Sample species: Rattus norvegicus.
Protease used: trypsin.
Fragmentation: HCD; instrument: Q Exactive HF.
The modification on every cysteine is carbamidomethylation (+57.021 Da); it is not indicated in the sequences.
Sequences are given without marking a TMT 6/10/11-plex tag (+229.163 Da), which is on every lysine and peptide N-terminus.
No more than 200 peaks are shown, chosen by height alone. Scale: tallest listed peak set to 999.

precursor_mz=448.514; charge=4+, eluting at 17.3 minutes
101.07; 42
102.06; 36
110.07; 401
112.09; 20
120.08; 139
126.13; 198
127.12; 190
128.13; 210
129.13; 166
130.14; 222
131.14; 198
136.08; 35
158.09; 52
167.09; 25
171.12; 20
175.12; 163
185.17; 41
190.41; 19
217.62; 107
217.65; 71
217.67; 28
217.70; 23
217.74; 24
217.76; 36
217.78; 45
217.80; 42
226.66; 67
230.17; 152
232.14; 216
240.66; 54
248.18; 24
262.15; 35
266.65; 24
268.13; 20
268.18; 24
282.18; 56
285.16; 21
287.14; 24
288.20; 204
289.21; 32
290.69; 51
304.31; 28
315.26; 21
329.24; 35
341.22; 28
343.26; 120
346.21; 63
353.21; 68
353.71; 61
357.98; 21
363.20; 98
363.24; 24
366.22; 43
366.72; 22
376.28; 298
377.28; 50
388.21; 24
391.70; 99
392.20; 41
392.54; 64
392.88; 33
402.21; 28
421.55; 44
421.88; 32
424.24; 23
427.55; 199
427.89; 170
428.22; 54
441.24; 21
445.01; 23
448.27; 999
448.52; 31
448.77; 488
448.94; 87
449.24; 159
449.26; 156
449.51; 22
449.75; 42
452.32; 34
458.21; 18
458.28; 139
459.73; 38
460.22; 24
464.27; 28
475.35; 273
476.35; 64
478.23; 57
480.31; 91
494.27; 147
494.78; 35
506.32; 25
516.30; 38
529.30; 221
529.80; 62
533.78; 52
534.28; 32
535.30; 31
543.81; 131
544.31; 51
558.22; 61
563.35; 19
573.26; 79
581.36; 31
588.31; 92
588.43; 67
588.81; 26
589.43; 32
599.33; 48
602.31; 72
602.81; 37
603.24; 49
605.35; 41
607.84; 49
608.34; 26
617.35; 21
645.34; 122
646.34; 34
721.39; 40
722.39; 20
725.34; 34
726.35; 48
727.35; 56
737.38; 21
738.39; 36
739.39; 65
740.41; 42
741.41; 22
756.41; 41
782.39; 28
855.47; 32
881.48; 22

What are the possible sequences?
NATEHVQGHLVK, 99%

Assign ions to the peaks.
imm Q	101.07
imm E	102.06
imm H	110.07
reporter	126.13
reporter	127.12
reporter	128.13
reporter	129.13
reporter	130.14
reporter	131.14
intact tag	230.17
internal-VQG	285.16
y(4)++	363.24
y(1)	376.28
y(1) isotope	377.28
b(5)++	391.70
b(5)++ isotope	392.20
b(6)++	441.24
prec++++	448.52
y(2)	475.35
y(2) isotope	476.35
b(3)	516.30
b(8)++	533.78
b(8)++ isotope	534.28
y(3)	588.43
b(9)++	602.31
b(9)++ isotope	602.81
a(4)	617.35
b(4)	645.34
b(4) isotope	646.34
b(5)	782.39
b(6)	881.48

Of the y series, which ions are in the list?
y1, y2, y3 and y4.

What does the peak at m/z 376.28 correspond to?
The peak at m/z 376.28 comes from y(1), that is, the last residue (K), charge 1+.